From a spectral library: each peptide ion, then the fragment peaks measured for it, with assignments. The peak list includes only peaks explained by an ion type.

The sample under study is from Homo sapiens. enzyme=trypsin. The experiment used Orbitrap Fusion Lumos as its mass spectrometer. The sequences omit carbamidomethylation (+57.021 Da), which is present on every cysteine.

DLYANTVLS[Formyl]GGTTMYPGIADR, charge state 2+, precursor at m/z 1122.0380
136.076: 31.2% "imm(Y)", 175.119: 30.4% "y1", 201.123: 13.2% "a2", 216.098: 11.7% "internal-NT", 229.118: 18.2% "b2", 361.183: 21.2% "y3", 392.181: 23.9% "b3", 463.218: 10.7% "b4", 611.314: 7.0% "y6-NH3", 628.341: 100.0% "y6"
660.298: 19.1% "b6-H2O", 678.309: 12.6% "b6", 759.361: 10.7% "b7-H2O", 791.405: 35.2% "y7", 873.440: 9.6% "b8-NH3", 922.446: 14.1% "y8", 1023.493: 17.0% "y9", 1124.536: 11.8% "y10", 1181.558: 13.5% "y11", 1238.582: 32.5% "y12"
1353.608: 51.1% "y13", 1466.693: 73.2% "y14", 1565.760: 19.8% "y15", 1666.807: 8.6% "y16"
Confidence in the match: fairly high

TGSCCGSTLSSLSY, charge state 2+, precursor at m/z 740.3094
133.043: 4.9% "imm(C(cam))", 136.076: 21.0% "imm(Y)", 159.076: 4.4% "b2", 173.128: 10.7% "internal-LS-CO", 182.081: 64.0% "y1", 201.123: 21.8% "internal-LS", 251.102: 10.5% "y2-H2O", 269.113: 100.0% "y2", 270.144: 12.4% "internal-LSS-H2O", 288.155: 10.3% "internal-LSS"
375.187: 8.6% "internal-SSLS", 382.197: 4.2% "y3", 388.128: 9.5% "b4-H2O", 406.139: 7.0% "b4", 566.169: 5.5% "b5", 692.212: 6.8% "b7-H2O", 710.225: 5.6% "b7", 793.260: 29.2% "b8-H2O", 811.271: 23.4% "b8", 906.344: 16.7% "b9-H2O"
924.355: 11.7% "b9", 993.376: 12.8% "b10-H2O", 1080.408: 19.4% "b11-H2O", 1098.418: 5.7% "b11"
Confidence in the match: high